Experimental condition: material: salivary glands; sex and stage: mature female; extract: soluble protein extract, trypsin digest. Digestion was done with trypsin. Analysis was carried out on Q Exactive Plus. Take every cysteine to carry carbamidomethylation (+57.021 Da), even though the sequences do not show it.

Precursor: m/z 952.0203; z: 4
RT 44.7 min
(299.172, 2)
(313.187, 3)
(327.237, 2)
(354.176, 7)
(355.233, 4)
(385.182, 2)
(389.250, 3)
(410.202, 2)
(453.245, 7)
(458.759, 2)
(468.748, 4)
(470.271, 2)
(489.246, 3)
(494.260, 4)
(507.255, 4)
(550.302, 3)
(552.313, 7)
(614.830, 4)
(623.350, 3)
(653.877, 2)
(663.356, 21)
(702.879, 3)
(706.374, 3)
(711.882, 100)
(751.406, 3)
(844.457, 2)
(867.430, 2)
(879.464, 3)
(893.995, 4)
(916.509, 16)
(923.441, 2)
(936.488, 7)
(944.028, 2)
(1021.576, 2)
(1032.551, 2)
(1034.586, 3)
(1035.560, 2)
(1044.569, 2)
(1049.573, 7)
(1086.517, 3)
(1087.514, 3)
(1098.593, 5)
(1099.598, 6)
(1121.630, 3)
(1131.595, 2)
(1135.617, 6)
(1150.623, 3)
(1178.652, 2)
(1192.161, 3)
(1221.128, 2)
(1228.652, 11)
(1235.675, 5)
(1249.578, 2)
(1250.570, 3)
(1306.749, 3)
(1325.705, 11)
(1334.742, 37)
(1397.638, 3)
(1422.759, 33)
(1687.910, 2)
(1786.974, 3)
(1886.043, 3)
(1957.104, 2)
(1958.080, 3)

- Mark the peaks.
  389.250 -> y3 +TIR; 706.374 -> y6 +TTD; 916.509 -> y8 +PL; 458.759 -> y8++; 1044.569 -> y9 +Q; 1131.595 -> y10 +S; 1228.652 -> y11 +P; 614.830 -> y11++; 1325.705 -> y12 +P; 663.356 -> y12++; 1422.759 -> y13 +P; 711.882 -> y13++; 355.233 -> b4; 1121.630 -> b11; 1178.652 -> b12 +G; 1235.675 -> b13 +G; 1334.742 -> b14 +V; 1687.910 -> b17 +PQQ; 844.457 -> b17++; 1786.974 -> b18 +V; 893.995 -> b18++; 1886.043 -> b19 +V; 1135.617 -> b23++; 1192.161 -> b24++ +L; 702.879 -> y13-H2O++; 552.313 -> b11-H2O++; 1098.593 -> b22-NH3++; 327.237 -> a4; 1306.749 -> a14; 299.172 -> int VAQ; 354.176 -> int PQQ; 385.182 -> int AQQG; 410.202 -> int PPSQ; 453.245 -> int VPQQ; 507.255 -> int PPPSQ; 623.350 -> int PQQVVA

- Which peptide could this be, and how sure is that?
  ALGLISTLHQSGGVPQQVVAQQGLPPPSQPLTTDTIR
Confidence: 0.99